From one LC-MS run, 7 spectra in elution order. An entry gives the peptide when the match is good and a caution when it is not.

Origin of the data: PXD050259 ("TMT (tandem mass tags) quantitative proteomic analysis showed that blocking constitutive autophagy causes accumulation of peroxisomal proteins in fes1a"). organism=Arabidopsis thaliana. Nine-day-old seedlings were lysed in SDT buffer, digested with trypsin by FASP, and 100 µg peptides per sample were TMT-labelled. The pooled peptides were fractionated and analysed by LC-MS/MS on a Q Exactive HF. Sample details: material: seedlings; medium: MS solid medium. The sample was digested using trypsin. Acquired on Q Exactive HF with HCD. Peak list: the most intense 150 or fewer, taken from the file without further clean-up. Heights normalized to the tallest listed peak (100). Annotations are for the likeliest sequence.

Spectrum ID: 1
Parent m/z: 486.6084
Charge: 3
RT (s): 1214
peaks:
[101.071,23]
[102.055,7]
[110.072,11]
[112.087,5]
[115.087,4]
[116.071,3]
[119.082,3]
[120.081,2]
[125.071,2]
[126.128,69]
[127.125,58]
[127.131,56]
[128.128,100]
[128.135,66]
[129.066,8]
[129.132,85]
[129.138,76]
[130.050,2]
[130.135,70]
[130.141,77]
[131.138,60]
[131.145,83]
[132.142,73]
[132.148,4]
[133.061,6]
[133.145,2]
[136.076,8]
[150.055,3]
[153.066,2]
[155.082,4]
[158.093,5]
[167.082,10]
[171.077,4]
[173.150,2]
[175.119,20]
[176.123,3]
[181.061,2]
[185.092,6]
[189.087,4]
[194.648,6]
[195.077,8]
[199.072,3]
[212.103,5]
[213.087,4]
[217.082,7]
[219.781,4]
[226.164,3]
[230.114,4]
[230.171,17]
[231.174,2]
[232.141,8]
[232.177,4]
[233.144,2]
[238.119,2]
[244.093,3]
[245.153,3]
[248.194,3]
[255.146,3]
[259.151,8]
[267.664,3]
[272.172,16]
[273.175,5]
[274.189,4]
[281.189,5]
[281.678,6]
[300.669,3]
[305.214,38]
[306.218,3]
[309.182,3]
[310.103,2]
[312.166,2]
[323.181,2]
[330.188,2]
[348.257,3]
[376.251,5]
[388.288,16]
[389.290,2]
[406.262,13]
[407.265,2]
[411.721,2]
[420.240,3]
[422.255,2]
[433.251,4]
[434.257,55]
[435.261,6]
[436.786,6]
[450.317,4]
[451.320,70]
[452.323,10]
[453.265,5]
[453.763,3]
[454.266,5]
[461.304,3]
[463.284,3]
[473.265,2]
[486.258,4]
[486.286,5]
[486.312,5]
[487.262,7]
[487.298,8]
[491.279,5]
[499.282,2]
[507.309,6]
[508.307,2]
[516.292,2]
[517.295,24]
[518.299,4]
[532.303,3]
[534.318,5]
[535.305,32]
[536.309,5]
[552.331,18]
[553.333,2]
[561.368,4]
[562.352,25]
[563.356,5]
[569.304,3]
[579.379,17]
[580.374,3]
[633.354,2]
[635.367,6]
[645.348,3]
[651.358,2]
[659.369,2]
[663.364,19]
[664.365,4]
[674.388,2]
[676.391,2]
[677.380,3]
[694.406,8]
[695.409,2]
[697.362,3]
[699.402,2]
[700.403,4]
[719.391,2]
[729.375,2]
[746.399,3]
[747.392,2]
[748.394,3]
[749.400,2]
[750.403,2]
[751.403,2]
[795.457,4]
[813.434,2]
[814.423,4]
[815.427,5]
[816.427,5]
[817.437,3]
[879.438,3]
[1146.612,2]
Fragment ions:
- 451.320: y1
- 226.164: y1++
- 579.379: y2
- 694.406: y3
- 795.457: y4
- 434.257: b1
- 535.305: b2
- 663.364: b3
- 879.438: b5
- 561.368: y2-H2O
- 562.352: y2-NH3
- 281.678: y2-NH3++
- 676.391: y3-H2O
- 677.380: y3-NH3
- 517.295: b2-H2O
- 645.348: b3-H2O
- 746.399: b4-H2O
- 747.392: b4-NH3
- 406.262: a1
- 507.309: a2
- 635.367: a3
- 189.087: internal TD-CO
- 199.072: internal TD-H2O
- 212.103: internal TQ-H2O
- 217.082: internal TD
- 230.114: internal TQ
- 244.093: internal DQ
- 101.071: imm(Q)
- 102.055: imm(E)
- 305.214: intact tag
- 126.128: tag reporter
- 127.125: tag reporter
- 127.131: tag reporter
- 128.128: tag reporter
- 128.135: tag reporter
- 129.132: tag reporter
- 129.138: tag reporter
- 130.135: tag reporter
- 130.141: tag reporter
- 131.138: tag reporter
- 131.145: tag reporter
- 132.142: tag reporter
- 132.148: tag reporter
- 133.145: tag reporter
- 306.218: intact tag isotope
- 407.265: a1 isotope
- 435.261: b1 isotope
- 452.323: y1 isotope
- 518.299: b2-H2O isotope
- 536.309: b2 isotope
- 563.356: y2-NH3 isotope
- 664.365: b3 isotope
- 695.409: y3 isotope
Sequence: (tmtpro)-ETQTDQK(tmtpro)
P(correct): 90%
Competing matches: none close
Formula: C49[13C]14H106N12[15N]4O22
Precursor neutral mass: 1456.803 Da

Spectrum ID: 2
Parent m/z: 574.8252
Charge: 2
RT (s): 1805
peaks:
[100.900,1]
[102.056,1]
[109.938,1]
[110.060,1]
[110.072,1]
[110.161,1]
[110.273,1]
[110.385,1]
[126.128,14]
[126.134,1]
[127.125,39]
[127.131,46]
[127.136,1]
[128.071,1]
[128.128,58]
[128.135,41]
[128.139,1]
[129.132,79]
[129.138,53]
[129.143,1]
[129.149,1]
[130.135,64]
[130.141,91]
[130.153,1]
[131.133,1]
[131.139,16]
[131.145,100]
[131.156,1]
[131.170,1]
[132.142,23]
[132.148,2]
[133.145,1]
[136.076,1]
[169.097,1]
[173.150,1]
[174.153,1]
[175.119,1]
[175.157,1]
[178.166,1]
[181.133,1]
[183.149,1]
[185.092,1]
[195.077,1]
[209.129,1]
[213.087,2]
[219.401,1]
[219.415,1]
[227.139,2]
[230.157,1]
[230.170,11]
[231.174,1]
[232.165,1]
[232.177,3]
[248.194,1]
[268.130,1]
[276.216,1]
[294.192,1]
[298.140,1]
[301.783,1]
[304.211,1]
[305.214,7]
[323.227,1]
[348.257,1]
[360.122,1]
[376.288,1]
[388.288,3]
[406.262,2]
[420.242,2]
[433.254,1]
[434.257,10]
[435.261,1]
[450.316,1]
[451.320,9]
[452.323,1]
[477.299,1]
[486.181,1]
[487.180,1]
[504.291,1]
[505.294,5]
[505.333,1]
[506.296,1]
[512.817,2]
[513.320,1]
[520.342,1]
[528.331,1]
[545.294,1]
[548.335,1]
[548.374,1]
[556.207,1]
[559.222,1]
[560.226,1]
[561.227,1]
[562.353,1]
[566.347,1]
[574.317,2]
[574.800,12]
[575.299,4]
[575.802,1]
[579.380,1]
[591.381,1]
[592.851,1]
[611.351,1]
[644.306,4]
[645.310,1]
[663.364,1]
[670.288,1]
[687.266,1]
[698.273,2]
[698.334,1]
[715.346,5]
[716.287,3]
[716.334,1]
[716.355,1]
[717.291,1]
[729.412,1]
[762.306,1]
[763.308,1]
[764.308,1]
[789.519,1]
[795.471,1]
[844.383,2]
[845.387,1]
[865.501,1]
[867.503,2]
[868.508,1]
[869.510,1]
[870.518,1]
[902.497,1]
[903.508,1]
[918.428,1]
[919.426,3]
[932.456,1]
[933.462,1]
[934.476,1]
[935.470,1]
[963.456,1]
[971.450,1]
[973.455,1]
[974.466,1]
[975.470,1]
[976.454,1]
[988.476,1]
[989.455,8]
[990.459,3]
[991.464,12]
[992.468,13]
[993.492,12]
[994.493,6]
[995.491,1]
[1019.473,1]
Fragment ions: none
Sequence: unidentified
Precursor neutral mass: 1147.636 Da

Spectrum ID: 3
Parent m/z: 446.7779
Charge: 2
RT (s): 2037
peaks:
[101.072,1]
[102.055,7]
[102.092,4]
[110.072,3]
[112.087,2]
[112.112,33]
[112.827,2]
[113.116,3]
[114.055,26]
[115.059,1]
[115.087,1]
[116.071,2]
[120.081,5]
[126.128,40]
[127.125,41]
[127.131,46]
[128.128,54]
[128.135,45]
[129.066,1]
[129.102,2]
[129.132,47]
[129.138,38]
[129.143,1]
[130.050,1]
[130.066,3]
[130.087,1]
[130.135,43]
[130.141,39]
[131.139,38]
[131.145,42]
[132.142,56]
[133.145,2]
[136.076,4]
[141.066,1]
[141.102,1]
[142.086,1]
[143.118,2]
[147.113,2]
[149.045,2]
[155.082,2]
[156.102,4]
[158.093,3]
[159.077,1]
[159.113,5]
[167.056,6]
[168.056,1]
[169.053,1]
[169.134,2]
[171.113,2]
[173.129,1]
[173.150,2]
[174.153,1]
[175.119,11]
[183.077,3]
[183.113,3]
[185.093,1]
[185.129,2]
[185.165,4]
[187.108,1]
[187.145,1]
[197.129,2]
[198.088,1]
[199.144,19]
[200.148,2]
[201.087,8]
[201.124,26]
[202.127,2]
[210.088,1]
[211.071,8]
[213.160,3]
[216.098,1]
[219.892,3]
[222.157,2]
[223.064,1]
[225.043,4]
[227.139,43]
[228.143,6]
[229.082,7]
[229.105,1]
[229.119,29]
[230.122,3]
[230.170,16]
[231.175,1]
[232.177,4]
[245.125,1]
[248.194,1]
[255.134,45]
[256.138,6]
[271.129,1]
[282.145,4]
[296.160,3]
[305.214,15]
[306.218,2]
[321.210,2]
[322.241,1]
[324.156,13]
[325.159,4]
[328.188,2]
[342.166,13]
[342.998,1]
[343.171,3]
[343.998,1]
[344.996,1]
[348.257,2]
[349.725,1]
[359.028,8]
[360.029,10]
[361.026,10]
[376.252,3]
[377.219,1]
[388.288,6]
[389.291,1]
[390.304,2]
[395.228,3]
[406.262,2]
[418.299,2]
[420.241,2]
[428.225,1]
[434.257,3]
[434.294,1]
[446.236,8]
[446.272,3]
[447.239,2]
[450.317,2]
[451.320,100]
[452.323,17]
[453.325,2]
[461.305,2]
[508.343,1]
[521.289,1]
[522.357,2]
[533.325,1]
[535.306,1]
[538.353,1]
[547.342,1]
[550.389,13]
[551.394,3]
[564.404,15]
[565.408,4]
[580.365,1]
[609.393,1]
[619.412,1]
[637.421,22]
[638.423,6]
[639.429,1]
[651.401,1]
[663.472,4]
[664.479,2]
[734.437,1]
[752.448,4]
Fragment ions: none
Sequence: no reliable match
Precursor neutral mass: 891.541 Da

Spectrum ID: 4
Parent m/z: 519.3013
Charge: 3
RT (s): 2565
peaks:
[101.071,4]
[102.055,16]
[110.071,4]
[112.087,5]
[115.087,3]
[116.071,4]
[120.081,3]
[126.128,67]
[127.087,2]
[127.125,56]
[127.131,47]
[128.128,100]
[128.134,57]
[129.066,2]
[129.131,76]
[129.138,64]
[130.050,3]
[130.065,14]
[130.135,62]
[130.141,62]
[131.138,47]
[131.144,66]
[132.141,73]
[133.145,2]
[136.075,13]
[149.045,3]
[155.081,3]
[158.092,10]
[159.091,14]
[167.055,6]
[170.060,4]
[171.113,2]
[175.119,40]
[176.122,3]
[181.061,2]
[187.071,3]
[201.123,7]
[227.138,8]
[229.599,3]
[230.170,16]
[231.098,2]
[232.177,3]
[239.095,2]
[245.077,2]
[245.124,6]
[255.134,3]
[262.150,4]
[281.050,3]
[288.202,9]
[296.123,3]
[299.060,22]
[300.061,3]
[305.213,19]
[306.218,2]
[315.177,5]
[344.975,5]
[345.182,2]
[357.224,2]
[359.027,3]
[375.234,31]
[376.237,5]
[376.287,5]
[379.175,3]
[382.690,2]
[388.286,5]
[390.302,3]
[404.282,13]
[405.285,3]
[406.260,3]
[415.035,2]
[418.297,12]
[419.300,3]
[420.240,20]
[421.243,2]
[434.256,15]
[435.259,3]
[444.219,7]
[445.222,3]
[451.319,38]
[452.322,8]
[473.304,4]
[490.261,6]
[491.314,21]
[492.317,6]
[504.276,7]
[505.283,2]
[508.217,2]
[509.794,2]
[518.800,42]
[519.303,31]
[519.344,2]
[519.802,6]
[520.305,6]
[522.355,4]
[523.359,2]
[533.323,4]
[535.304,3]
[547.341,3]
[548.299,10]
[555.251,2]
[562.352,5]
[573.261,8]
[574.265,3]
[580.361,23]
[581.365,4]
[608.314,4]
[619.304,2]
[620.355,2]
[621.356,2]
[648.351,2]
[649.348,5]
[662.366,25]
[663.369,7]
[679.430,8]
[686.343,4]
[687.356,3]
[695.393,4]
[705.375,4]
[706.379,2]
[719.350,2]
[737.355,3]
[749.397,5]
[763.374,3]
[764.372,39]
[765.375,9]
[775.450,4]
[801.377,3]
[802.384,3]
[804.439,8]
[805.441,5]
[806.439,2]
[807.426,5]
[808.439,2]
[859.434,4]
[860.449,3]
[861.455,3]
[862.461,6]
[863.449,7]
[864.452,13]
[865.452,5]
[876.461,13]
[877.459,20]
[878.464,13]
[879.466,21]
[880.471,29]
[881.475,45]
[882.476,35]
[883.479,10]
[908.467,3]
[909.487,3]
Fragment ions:
- 451.319: y1
- 580.361: y2
- 679.430: y3
- 434.256: b1
- 535.304: b2
- 649.348: b3
- 764.372: b4
- 877.459: b5
- 562.352: y2-H2O
- 406.260: a1
- 102.055: imm(E)
- 305.213: intact tag
- 126.128: tag reporter
- 127.125: tag reporter
- 127.131: tag reporter
- 128.128: tag reporter
- 128.134: tag reporter
- 129.131: tag reporter
- 129.138: tag reporter
- 130.135: tag reporter
- 130.141: tag reporter
- 131.138: tag reporter
- 131.144: tag reporter
- 132.141: tag reporter
- 133.145: tag reporter
- 306.218: intact tag isotope
- 435.259: b1 isotope
- 452.322: y1 isotope
- 581.365: y2 isotope
- 765.375: b4 isotope
- 878.464: b5 isotope
Sequence: (tmtpro)-ETNDIVEK(tmtpro)
P(correct): 95%
Competing matches: none close
Formula: C55[13C]14H116N12[15N]4O23
Precursor neutral mass: 1554.882 Da

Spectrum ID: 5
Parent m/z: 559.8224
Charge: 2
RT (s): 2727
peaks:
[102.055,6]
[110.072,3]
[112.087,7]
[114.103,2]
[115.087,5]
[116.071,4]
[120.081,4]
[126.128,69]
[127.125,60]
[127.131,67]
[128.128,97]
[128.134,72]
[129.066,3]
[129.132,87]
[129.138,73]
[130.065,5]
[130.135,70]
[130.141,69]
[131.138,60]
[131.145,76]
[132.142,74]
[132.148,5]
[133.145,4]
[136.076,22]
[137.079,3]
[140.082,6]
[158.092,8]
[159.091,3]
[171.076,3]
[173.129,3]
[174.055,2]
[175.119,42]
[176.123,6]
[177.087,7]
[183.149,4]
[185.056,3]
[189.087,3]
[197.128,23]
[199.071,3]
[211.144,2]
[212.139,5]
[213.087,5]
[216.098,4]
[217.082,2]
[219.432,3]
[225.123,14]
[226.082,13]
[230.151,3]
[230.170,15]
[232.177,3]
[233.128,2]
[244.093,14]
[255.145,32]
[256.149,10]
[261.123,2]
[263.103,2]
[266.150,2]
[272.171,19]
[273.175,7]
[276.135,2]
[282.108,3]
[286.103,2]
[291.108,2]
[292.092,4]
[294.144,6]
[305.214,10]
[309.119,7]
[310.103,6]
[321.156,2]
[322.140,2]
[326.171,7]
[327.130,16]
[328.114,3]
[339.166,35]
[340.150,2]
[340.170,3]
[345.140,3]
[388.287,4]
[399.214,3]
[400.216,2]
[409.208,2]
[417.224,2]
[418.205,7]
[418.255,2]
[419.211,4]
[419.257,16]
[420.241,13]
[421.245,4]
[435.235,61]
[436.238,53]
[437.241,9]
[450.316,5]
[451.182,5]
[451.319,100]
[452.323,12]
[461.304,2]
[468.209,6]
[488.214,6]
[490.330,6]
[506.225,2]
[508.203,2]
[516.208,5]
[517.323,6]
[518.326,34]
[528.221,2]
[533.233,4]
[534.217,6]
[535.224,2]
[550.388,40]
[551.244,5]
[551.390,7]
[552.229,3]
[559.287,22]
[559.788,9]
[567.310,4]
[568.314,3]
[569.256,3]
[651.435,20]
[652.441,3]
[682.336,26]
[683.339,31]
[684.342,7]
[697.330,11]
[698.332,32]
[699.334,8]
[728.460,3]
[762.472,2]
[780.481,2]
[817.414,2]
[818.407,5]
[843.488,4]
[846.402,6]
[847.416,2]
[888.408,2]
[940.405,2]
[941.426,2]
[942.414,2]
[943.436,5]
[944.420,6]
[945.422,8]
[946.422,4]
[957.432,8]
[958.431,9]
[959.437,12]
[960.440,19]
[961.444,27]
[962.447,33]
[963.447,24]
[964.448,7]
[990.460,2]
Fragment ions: none
Sequence: none found
Precursor neutral mass: 1117.630 Da

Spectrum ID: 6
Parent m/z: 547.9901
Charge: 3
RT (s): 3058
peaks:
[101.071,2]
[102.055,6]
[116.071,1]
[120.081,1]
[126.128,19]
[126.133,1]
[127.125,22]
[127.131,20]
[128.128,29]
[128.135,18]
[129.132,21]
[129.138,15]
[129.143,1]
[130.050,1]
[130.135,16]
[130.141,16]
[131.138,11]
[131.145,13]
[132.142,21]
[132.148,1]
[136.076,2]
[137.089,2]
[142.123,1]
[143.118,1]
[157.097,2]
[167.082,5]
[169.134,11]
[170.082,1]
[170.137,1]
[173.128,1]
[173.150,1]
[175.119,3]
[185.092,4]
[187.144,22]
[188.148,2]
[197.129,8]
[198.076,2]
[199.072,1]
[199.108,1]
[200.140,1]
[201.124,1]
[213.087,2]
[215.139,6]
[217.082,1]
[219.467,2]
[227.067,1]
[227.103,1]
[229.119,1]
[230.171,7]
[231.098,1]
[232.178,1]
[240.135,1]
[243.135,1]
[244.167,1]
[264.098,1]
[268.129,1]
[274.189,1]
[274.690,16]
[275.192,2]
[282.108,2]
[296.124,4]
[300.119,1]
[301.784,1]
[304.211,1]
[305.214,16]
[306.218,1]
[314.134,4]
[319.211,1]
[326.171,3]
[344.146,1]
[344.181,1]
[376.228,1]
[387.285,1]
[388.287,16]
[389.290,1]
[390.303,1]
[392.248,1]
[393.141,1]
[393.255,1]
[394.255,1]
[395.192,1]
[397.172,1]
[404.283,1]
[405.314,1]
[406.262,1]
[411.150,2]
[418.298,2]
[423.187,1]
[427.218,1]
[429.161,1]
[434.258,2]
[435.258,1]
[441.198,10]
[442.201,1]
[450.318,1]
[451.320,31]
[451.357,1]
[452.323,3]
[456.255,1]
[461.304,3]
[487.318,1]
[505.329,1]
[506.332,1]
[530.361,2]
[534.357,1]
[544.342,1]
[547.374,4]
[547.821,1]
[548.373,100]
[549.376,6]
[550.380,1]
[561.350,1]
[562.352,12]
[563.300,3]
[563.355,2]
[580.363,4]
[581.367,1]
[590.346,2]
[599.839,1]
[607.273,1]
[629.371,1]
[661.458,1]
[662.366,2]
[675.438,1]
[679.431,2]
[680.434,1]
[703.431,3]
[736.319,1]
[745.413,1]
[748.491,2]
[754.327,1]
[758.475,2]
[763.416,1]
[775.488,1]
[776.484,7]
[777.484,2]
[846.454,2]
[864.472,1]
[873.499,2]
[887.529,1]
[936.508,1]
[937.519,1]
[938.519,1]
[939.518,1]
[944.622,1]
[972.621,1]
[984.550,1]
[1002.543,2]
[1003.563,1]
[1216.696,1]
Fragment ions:
- 451.320: y1
- 580.363: y2
- 679.431: y3
- 434.258: b1
- 563.300: b2
- 662.366: b3
- 763.416: b4
- 562.352: y2-H2O
- 846.454: b5-H2O
- 406.262: a1
- 102.055: imm(E)
- 305.214: intact tag
- 126.128: tag reporter
- 126.133: tag reporter
- 127.125: tag reporter
- 127.131: tag reporter
- 128.128: tag reporter
- 128.135: tag reporter
- 129.132: tag reporter
- 129.138: tag reporter
- 129.143: tag reporter
- 130.135: tag reporter
- 130.141: tag reporter
- 131.138: tag reporter
- 131.145: tag reporter
- 132.142: tag reporter
- 132.148: tag reporter
- 306.218: intact tag isotope
- 435.258: b1 isotope
- 452.323: y1 isotope
- 563.355: y2-H2O isotope
- 581.367: y2 isotope
- 680.434: y3 isotope
Sequence: (tmtpro)-EEVTTVVEK(tmtpro)
P(correct): 60%
Competing matches: none close
Precursor neutral mass: 1640.948 Da

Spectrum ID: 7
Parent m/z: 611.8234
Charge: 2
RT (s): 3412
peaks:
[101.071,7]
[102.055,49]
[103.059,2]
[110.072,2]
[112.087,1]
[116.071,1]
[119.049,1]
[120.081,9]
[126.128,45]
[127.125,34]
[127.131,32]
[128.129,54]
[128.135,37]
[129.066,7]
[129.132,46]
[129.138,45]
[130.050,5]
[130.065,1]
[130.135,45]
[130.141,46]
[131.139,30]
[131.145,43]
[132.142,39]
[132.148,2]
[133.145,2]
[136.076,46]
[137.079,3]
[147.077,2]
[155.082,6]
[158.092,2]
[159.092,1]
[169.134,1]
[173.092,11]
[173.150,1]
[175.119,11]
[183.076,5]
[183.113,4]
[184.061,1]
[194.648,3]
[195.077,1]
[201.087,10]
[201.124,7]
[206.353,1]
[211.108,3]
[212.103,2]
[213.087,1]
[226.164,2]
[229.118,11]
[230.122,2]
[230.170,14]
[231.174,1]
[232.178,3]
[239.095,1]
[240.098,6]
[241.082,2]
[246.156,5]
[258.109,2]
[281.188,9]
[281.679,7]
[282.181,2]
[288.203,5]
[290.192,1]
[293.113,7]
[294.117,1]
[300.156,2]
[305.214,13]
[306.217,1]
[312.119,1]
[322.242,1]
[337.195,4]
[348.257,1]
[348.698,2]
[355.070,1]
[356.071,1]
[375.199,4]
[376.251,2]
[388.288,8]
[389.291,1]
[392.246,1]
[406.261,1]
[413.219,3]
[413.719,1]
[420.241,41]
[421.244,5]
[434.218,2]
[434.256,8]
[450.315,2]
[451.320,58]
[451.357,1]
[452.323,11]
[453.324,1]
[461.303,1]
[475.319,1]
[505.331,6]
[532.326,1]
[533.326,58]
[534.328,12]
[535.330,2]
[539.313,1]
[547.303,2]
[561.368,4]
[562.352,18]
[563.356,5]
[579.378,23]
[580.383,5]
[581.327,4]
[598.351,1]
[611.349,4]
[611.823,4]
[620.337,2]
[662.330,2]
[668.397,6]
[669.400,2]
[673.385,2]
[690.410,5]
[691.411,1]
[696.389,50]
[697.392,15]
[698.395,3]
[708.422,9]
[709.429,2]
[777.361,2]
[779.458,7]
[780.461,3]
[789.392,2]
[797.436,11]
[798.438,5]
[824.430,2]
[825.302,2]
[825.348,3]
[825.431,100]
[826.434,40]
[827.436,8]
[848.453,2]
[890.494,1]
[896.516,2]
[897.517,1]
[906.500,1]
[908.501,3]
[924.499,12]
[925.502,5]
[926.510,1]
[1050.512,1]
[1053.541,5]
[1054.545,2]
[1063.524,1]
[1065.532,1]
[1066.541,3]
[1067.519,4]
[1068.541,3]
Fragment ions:
- 175.119: y1
- 246.156: y2
- 375.199: y3
- 789.392: y6
- 434.256: b1
- 620.337: b2
- 848.453: b4
- 158.092: y1-NH3
- 406.261: a1
- 611.823: p++
- 102.055: imm(E)
- 112.087: imm(R-NH3)
- 159.092: imm(W)
- 305.214: intact tag
- 126.128: tag reporter
- 127.125: tag reporter
- 127.131: tag reporter
- 128.129: tag reporter
- 128.135: tag reporter
- 129.132: tag reporter
- 129.138: tag reporter
- 130.135: tag reporter
- 130.141: tag reporter
- 131.139: tag reporter
- 131.145: tag reporter
- 132.142: tag reporter
- 132.148: tag reporter
- 133.145: tag reporter
- 103.059: imm(E) isotope
- 306.217: intact tag isotope
Sequence: (tmtpro)-EWLDEAR
P(correct): 30%
Competing matches: none close
Precursor neutral mass: 1221.632 Da
Likely co-fragmented peptide: (tmtpro)-DIYEVEAEQK(tmtpro) [z=3] - y1 451.320, b2 533.326, y2 579.378, b3 696.389, y3 708.422, y4 779.458, b4 825.431, y5 908.501, b5 924.499, b6 1053.541